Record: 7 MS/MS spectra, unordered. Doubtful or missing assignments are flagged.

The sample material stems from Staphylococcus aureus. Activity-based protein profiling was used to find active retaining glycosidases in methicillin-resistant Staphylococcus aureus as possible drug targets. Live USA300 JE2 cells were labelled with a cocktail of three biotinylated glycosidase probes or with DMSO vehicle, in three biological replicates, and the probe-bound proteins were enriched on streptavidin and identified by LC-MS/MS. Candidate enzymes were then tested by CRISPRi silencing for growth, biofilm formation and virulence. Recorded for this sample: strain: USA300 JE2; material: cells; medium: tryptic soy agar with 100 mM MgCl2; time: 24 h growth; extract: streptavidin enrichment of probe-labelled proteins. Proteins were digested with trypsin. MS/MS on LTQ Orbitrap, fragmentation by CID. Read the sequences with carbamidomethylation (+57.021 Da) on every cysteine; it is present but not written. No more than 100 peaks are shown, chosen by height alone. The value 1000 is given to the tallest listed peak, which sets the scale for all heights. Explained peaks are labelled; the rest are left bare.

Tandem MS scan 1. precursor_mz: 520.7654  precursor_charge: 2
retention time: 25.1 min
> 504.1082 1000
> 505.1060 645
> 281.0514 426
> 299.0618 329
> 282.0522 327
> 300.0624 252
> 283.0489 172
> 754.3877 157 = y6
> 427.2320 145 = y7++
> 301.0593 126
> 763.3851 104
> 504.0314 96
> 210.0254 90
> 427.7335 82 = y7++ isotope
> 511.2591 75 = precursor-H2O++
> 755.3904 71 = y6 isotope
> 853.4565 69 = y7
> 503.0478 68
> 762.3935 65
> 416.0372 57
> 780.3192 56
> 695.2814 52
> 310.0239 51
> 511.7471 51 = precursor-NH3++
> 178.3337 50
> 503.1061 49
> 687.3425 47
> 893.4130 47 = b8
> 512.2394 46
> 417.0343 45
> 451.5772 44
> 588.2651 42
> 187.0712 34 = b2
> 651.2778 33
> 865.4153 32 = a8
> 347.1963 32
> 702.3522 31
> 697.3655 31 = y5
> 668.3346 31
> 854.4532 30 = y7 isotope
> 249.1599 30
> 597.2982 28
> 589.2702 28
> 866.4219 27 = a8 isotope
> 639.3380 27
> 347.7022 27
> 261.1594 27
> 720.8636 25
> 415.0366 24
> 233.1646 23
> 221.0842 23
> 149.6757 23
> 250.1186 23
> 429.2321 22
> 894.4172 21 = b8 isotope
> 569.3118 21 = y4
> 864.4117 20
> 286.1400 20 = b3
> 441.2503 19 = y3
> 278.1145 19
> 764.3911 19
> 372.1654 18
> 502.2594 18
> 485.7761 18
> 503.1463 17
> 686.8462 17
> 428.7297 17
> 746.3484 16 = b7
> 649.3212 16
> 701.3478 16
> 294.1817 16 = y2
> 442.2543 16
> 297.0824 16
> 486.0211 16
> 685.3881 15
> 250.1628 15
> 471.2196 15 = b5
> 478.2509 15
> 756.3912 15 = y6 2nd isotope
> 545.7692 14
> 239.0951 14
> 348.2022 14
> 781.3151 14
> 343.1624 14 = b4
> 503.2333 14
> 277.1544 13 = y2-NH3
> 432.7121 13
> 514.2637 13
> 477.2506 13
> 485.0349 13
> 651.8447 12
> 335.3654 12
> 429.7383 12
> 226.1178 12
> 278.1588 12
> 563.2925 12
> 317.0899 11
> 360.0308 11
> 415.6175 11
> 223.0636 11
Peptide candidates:
1. GEVGQQFFK with an M+1 precursor (99%)
Calculated monoisotopic mass: 1038.5134 Da
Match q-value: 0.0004

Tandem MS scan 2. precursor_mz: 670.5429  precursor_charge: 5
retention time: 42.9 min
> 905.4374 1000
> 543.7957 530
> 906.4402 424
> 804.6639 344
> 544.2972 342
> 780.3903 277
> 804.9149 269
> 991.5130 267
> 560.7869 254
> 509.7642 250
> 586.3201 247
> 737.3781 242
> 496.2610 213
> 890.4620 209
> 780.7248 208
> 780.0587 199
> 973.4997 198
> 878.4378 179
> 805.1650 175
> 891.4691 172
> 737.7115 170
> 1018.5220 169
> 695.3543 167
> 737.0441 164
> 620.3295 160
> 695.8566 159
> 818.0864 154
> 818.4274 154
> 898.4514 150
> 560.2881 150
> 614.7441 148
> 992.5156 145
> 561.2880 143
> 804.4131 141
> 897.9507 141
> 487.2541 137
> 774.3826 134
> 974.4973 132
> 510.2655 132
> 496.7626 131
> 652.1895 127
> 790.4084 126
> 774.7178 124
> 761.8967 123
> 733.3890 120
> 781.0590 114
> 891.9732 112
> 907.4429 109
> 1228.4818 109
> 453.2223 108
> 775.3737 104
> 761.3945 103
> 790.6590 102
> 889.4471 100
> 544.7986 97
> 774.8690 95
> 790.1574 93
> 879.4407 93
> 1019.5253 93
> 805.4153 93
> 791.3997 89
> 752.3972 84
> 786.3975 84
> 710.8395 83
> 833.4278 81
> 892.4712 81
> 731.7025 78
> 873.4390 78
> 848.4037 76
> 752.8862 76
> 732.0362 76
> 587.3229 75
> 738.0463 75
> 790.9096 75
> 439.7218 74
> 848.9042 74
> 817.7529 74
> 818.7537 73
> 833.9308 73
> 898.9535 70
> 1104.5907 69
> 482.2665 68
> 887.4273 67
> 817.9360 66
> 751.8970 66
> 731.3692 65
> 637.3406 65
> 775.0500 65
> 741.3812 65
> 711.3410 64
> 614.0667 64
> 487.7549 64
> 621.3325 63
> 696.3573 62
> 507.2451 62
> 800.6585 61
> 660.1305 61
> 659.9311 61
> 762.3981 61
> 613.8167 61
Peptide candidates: unidentified

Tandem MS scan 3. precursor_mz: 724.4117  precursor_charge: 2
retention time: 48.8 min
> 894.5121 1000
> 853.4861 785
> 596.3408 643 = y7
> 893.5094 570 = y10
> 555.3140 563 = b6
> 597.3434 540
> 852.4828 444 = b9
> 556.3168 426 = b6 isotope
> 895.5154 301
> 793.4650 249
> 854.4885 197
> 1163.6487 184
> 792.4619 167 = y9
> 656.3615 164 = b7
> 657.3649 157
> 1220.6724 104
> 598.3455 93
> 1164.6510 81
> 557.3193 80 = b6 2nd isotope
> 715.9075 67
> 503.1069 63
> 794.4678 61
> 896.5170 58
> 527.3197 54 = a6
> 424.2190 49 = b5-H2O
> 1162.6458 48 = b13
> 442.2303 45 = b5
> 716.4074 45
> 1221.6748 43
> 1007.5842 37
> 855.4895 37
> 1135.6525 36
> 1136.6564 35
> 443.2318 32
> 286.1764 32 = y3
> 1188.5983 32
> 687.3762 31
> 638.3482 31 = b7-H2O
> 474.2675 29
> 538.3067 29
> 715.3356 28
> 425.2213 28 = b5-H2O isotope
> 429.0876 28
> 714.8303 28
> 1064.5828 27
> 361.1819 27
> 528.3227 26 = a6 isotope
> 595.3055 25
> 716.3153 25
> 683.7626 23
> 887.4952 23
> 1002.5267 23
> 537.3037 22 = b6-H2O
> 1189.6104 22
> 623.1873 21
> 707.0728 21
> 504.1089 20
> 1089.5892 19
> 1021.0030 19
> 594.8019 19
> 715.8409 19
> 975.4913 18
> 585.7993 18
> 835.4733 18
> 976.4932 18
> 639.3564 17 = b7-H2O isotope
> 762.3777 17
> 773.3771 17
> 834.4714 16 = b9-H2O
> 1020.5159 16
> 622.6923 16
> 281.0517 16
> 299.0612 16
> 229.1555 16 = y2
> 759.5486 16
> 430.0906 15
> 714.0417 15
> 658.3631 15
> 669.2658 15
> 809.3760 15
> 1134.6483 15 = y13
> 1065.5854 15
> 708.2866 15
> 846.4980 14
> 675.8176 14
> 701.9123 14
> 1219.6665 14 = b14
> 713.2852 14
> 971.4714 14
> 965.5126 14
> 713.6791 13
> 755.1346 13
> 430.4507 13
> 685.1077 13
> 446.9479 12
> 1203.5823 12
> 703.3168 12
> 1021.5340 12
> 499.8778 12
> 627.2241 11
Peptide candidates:
1. EIAGAITPVPGGVGPL (90%)
Calculated monoisotopic mass: 1446.8082 Da
Mass error: +0.4 ppm
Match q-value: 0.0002
Protein match: Bifunctional protein FolD (folD, Q99V34)
Organism: Staphylococcus aureus
Peptide ends: one end was not made by the enzyme

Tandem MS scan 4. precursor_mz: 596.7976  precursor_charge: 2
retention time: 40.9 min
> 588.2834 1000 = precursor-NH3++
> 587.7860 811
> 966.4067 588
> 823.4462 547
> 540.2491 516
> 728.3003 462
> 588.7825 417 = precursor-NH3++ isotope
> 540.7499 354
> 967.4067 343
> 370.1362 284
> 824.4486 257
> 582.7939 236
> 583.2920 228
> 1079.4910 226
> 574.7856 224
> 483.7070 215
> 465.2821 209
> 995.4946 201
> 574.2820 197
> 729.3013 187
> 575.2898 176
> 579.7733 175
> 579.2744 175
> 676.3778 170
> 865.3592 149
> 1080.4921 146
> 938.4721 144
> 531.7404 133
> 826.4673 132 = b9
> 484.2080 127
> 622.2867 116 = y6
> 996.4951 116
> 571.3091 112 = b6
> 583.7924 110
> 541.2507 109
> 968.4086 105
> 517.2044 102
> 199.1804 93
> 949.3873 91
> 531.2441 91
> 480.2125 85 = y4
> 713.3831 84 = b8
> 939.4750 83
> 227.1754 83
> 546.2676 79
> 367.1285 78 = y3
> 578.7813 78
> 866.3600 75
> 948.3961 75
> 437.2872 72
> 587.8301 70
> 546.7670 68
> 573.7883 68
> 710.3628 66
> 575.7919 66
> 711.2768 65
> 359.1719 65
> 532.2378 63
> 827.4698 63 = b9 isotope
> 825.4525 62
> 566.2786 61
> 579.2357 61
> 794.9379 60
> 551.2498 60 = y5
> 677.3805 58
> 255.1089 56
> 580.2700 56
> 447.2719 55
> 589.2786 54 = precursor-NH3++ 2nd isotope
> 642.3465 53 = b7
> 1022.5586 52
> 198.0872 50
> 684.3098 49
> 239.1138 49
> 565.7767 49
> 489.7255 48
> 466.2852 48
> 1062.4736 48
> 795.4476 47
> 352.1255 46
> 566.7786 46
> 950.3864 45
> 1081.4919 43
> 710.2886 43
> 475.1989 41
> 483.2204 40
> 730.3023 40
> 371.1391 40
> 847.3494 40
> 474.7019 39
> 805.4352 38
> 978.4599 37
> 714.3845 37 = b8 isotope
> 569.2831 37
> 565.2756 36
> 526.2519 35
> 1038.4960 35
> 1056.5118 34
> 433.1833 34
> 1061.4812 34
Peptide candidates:
1. TGDIAIAAITSC (65%)

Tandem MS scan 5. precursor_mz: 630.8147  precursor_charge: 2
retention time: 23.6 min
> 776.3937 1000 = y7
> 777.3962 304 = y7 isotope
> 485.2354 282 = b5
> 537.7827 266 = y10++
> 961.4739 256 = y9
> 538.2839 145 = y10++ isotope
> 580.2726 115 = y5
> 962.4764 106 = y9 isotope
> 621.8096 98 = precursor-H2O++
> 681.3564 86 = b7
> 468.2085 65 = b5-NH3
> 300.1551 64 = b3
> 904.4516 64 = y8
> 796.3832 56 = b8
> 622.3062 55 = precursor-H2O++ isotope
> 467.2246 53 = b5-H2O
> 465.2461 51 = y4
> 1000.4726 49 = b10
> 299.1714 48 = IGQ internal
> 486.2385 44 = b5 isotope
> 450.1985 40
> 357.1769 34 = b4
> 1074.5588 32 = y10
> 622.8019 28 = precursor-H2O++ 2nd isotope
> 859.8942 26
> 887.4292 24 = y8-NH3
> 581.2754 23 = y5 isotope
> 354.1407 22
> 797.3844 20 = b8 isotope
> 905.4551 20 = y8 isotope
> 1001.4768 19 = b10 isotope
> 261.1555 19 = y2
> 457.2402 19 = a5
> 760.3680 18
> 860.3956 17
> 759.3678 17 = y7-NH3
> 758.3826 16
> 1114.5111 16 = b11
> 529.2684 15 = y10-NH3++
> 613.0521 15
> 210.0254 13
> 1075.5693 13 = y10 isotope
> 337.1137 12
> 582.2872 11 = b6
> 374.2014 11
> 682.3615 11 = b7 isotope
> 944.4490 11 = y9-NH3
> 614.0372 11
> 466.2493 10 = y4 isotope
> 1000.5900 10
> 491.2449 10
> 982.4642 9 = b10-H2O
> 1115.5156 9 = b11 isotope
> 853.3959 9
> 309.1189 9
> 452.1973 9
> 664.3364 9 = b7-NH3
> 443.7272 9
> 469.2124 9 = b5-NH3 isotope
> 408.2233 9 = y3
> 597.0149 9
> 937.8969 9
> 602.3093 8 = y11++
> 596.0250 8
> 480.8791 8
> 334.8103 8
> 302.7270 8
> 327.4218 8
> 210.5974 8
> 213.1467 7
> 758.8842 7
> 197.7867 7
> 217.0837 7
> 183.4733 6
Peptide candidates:
1. GEIGQPVN[Deamidated]GFNK (99%)
Calculated monoisotopic mass: 1259.6146 Da
Mass error: +0.2 ppm
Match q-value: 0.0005
Protein match: Pyruvate carboxylase (pycA, A0A0H3JRU9)
Organism: Staphylococcus aureus

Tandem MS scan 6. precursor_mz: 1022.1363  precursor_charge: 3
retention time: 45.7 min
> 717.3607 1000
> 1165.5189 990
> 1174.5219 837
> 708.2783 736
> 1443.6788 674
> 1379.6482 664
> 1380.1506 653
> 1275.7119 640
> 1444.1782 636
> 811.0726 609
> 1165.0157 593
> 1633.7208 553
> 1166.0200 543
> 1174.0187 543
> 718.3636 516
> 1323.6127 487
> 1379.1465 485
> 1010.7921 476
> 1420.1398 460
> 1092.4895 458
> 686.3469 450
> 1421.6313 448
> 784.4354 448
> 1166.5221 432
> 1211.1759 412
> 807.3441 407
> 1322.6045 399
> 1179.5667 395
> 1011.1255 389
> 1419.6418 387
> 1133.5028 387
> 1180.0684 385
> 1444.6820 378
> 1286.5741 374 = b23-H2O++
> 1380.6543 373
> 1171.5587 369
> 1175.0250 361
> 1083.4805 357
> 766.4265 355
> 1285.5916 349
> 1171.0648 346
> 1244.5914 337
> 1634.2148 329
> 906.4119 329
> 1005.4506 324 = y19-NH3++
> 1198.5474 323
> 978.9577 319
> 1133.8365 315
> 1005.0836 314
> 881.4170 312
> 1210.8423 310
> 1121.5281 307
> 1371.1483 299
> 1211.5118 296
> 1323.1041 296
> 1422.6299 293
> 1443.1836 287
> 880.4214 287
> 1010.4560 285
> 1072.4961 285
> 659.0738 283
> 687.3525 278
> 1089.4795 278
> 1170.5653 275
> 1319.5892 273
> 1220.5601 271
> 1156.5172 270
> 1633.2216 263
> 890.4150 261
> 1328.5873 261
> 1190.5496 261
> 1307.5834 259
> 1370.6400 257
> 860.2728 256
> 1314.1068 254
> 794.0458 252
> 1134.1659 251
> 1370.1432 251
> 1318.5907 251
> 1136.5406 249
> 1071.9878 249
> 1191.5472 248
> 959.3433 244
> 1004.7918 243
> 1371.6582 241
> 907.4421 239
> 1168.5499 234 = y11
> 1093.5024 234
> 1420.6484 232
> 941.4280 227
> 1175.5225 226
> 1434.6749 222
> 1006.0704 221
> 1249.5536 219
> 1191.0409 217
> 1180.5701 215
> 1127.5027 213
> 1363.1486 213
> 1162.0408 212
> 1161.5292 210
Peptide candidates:
1. EDSYTILTDIQ[Deamidated]GMEDALGDMDFKVAGTK (35%)
2. EDSYTILTDIQGMEDALGDMDFKVAGTK with an M+1 precursor (25%)
3. ILNLDDVEDGNLINTSDEDKTTDEEEK (10%)

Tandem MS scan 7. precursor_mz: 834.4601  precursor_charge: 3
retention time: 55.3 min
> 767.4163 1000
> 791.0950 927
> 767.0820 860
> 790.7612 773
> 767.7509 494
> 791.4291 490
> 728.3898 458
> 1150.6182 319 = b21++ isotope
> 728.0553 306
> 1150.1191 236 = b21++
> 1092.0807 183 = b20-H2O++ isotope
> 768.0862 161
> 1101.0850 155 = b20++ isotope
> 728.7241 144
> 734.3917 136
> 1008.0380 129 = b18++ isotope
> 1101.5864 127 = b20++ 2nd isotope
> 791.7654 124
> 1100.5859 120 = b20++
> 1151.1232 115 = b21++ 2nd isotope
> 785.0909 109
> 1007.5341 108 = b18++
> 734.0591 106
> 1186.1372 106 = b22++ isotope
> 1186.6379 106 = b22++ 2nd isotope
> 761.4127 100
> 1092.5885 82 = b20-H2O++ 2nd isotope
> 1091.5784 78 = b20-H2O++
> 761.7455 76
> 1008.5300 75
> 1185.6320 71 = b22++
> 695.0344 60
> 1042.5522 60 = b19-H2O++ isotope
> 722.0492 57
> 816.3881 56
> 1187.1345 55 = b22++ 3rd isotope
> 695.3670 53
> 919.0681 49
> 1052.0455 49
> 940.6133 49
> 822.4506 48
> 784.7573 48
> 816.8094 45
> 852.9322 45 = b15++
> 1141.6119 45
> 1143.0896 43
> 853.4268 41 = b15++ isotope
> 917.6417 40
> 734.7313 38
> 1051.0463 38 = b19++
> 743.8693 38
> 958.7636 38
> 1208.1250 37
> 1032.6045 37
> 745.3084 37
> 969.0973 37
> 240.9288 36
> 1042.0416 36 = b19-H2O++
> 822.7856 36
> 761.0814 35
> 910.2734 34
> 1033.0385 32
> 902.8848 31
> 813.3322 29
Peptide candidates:
1. EGDTYVIPHVHELLTPLVSVVAL (85%)
Calculated monoisotopic mass: 2500.3577 Da
Mass error: +0.3 ppm
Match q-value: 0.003
Protein match: Glutamine--fructose-6-phosphate aminotransferase [isomerizing] (glmS, P64227)
Organism: Staphylococcus aureus
Peptide ends: one end was not made by the enzyme